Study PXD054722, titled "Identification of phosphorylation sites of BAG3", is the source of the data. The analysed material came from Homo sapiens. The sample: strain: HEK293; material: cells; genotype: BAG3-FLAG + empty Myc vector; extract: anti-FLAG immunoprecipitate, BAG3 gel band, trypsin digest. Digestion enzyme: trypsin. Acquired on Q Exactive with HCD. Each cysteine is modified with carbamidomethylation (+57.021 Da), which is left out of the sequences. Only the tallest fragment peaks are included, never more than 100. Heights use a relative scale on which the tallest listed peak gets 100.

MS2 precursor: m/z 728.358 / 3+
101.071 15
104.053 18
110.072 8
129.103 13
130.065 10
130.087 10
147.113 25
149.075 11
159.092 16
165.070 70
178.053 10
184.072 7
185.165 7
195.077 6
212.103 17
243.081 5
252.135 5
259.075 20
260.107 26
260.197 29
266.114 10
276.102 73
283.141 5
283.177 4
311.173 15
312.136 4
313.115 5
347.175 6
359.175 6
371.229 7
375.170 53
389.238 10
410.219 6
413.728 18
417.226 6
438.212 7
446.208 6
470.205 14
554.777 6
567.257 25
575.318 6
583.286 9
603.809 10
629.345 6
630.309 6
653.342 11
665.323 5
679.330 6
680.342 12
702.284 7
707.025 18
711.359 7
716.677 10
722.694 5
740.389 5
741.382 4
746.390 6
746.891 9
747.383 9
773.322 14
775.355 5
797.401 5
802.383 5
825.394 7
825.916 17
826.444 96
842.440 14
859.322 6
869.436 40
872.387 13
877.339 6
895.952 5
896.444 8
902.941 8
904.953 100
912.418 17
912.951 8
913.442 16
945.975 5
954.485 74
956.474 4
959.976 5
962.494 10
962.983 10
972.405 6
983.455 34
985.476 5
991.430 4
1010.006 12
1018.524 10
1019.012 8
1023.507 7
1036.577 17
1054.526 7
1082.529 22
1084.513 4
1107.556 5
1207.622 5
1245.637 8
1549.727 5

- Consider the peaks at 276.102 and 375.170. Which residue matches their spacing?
  Measured gap 99.068 versus residue mass 99.068: a match to valine (V).

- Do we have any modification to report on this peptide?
  The answer is yes: oxidation on M1.

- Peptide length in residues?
  20 residues in total.

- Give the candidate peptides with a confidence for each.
  M(+15.99)QVASGNGDRDPLPPGWEIK
Chance of being right: 0.99
Lower-ranked matches: none

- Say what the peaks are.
  101.071  imm Q
104.053  imm M
129.103  y1-H2O+
130.087  y1-NH3+
147.113  y1+
159.092  imm W
212.103  b2-CH4SO+
252.135  internal PPG
259.075  b2-NH3+
260.197  y2+
276.102  b2+
311.173  b3-CH4SO+
347.175  a3+
371.229  y3-H2O+
375.170  b3+
389.238  y3+
413.728  y7++
438.212  internal PPGW
446.208  b4+
470.205  internal PGWE
567.257  internal PPGWE
575.318  y4+
583.286  internal PGWEI
680.342  internal PPGWEI
707.025  prec-CH4SO+++
722.694  prec-NH3+++
740.389  y13++
797.401  y14++
825.916  y15++
826.444  y7+
859.322  b9-NH3+
869.436  y16++
895.952  y17-H2O++
896.444  y17-NH3++
904.953  y17++
945.975  y18-NH3++
954.485  y18++
1010.006  y19-NH3++
1018.524  y19++
1036.577  y9+

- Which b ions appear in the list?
  b2, b3 and b4.

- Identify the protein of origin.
  BAG family molecular chaperone regulator 3 (BAG3, O95817), residues 10 to 29.